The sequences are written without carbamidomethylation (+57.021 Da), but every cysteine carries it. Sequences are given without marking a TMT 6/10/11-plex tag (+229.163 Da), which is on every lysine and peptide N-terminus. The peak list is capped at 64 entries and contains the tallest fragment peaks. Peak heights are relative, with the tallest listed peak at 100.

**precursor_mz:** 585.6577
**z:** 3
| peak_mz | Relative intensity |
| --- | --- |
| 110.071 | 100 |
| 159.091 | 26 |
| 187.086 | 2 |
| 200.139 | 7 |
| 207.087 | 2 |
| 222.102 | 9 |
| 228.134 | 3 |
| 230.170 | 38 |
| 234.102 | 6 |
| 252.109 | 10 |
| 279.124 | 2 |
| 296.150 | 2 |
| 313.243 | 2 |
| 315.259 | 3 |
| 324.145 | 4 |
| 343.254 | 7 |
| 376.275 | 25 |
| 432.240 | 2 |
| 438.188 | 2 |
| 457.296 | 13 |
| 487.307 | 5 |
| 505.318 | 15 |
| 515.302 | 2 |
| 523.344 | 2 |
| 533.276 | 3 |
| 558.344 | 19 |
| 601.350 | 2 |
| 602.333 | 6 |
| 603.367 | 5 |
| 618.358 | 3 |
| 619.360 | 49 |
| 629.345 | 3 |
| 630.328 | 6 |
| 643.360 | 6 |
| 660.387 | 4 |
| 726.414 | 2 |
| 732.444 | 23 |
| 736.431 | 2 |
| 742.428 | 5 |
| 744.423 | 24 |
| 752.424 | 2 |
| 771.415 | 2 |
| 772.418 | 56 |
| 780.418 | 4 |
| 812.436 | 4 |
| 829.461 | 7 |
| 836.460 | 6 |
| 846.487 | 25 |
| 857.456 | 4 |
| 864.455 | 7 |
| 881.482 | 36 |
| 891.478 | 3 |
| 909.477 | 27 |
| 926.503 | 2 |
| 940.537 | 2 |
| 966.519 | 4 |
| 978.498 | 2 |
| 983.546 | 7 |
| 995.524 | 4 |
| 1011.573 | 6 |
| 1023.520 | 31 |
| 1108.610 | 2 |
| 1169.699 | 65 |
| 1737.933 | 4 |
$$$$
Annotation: 376.275 (y(1)); 505.318 (y(2)); 619.360 (y(3)); 732.444 (y(4)); 846.487 (y(5)); 983.546 (y(6)); 343.254 (b(1)); 457.296 (b(2)); 772.418 (b(4)); 909.477 (b(5)); 1023.520 (b(6)); 487.307 (y(2)-H2O); 601.350 (y(3)-H2O); 602.333 (y(3)-NH3); 829.461 (y(5)-NH3); 966.519 (y(6)-NH3); 315.259 (a(1)); 558.344 (a(3)); 744.423 (a(4)); 881.482 (a(5)); 995.524 (a(6)); 200.139 (int. NI-CO); 228.134 (int. NI); 252.109 (int. HN); 296.150 (int. WH-CO); 324.145 (int. WH); 438.188 (int. WHN); 110.071 (Imm-H); 159.091 (Imm-W); 230.170 (tag ion)
Proposed peptides:
1. LNEWHNINEK [99%]
Mass error: -0.3 ppm | Cleavages seen: 8 of 9 | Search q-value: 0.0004 | Observed mass: 1753.951 Da | Residues whose order the peaks leave open: E3-W4

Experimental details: Sample origin: Staphylococcus aureus. Conditions of this sample: tmt mix: ticagrelor doses and temperatures (2D thermal proteome profiling). Cleavage enzyme: trypsin. Measurements were performed with Q Exactive as the instrument.